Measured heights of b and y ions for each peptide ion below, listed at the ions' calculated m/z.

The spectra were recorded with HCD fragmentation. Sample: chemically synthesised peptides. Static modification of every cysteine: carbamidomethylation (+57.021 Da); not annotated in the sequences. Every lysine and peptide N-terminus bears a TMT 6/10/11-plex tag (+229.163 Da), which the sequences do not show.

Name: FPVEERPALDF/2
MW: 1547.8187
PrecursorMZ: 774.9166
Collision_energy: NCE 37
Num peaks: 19
166.086 4 y1+
281.113 5 y2+
377.239 80 b1+
474.291 4 b2+
494.277 20 b6++
562.287 12 y5+
573.360 15 b3+
578.322 6 b8++
586.801 2 y10++
634.864 7 b9++
692.377 63 b10++
702.402 33 b4+
718.388 14 y6+
831.445 12 b5+
847.431 32 y7+
976.473 8 y8+
987.546 2 b6+
1075.542 6 y9+
1172.595 100 y10+

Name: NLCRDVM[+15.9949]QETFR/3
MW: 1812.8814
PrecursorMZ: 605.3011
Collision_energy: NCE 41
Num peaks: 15
175.119 100 y1+
322.187 21 y2+
344.213 39 b1+
387.218 11 b4++
423.235 30 y3+
444.732 57 b5++
457.297 45 b2+
494.266 14 b6++
552.278 20 y4+
567.784 9 b7++
617.328 26 b3+
631.813 4 b8++
680.336 28 y5+
696.334 8 b9++
820.392 8 b11++

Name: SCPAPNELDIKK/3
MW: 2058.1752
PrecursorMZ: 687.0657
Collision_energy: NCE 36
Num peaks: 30
317.202 25 b1+
367.270 6 y2++
376.276 25 y1+
423.812 100 y3++
477.233 50 b2+
481.326 11 y4++
537.868 17 y5++
574.286 5 b3+
602.389 5 y6++
645.323 45 b4+
659.411 3 y7++
707.937 46 y8++
733.534 12 y2+
743.456 8 y9++
791.982 32 y10++
842.461 7 b11++
846.618 11 y3+
856.418 6 b6+
871.997 8 y11++
961.645 12 y4+
985.461 10 b7+
1074.729 5 y5+
1098.545 3 b8+
1203.771 2 y6+
1213.572 23 b9+
1317.814 2 y7+
1326.656 2 b10+
1414.867 11 y8+
1485.904 1 y9+
1582.957 2 y10+

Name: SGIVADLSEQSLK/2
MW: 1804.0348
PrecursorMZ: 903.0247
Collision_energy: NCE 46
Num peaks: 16
317.202 35 b1+
374.224 100 b2+
376.276 47 y1+
487.308 80 b3+
489.360 13 y2+
576.392 13 y3+
586.376 34 b4+
657.413 11 b5+
704.450 5 y4+
772.440 47 b6+
833.493 1 y5+
885.524 5 b7+
920.525 3 y6+
972.556 3 b8+
1033.609 2 y7+
1101.599 2 b9+